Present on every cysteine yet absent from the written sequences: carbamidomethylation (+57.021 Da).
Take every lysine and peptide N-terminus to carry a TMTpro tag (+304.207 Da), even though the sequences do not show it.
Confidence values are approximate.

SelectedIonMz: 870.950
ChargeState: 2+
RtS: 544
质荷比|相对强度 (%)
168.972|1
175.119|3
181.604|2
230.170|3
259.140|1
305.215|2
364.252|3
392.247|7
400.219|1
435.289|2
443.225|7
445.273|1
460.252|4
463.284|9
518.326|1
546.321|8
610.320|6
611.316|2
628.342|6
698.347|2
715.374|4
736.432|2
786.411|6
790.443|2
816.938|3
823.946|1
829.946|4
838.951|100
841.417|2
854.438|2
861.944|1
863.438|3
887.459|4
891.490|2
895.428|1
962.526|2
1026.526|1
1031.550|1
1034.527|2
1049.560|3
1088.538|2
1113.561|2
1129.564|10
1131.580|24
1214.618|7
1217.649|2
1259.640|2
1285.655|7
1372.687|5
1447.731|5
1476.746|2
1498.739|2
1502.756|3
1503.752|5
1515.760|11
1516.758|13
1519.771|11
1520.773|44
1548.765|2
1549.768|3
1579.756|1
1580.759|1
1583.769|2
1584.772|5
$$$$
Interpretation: SAM(ox)PFTASPAPSTR - 0.99
Mods: oxidation on M3 | Molecular formula: C69[13C]7H122N18[15N]2O24S | Explained intensity: 63% | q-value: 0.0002 | Source protein: PDZ and LIM domain protein 1 (Pdlim1, O70400) | Precursor neutral mass: 1739.885 Da
Matched peaks: 175.119 = y1; 460.252 = y4; 628.342 = y6; 715.374 = y7; 786.411 = y8; 887.459 = y9; 1034.527 = y10; 1131.580 = y11; 392.247 = b1; 463.284 = b2; 610.320 = b3; 854.438 = b5; 1026.526 = b7; 1113.561 = b8; 259.140 = y2-NH3; 443.225 = y4-NH3; 611.316 = y6-NH3; 698.347 = y7-NH3; 1214.618 = y12-CH4SO; 1285.655 = y13-CH4SO; 445.273 = b2-H2O; 546.321 = b3-CH4SO; 790.443 = b5-CH4SO; 891.490 = b6-CH4SO; 962.526 = b7-CH4SO; 1049.560 = b8-CH4SO; 1217.649 = b10-CH4SO; 1447.731 = b12-H2O; 1548.765 = b13-H2O; 364.252 = a1; 435.289 = a2; 838.951 = prec-CH4SO^2+; 861.944 = prec-H2O^2+; 305.215 = intact tag; 1549.768 = b13-H2O isotope

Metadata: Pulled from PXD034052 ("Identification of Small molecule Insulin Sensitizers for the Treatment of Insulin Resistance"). Source organism: Mus musculus. Experimental condition: multiplex: pooled TMTpro-16plex channels of mixed experimental conditions. Digest: trypsin. Acquired on Orbitrap Eclipse with HCD.